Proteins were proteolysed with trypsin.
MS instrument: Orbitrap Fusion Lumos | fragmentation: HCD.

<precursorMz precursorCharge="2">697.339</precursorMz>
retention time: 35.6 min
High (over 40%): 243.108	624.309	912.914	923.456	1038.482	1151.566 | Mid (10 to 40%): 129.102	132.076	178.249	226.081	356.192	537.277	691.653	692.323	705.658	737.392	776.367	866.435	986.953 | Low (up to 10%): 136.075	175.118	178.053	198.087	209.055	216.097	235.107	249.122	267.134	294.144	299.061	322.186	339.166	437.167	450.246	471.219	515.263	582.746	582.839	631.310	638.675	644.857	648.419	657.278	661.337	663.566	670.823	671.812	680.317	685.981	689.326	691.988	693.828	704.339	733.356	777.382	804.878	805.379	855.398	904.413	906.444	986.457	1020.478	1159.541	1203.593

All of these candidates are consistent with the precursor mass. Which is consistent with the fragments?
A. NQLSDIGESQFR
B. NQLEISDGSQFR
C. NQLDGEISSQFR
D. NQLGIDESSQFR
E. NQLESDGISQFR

Answer: C (NQLDGEISSQFR). The number of matched b and y ions is 8 for A, 8 for B, 14 for C, 9 for D and 8 for E.

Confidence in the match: 0.99
Ion assignments:
- 175.118: y_1
- 322.186: y_2
- 450.246: y_3
- 537.277: y_4
- 624.309: y_5
- 737.392: y_6
- 866.435: y_7
- 923.456: y_8
- 1038.482: y_9
- 1151.566: y_10
- 243.108: b_2
- 356.192: b_3
- 471.219: b_4
- 657.278: b_6
- 1020.478: y_9-H2O
- 631.310: y_11-H2O^2
- 226.081: b_2-NH3
- 339.166: b_3-NH3
- 198.087: int SQ-H2O
- 216.097: int SQ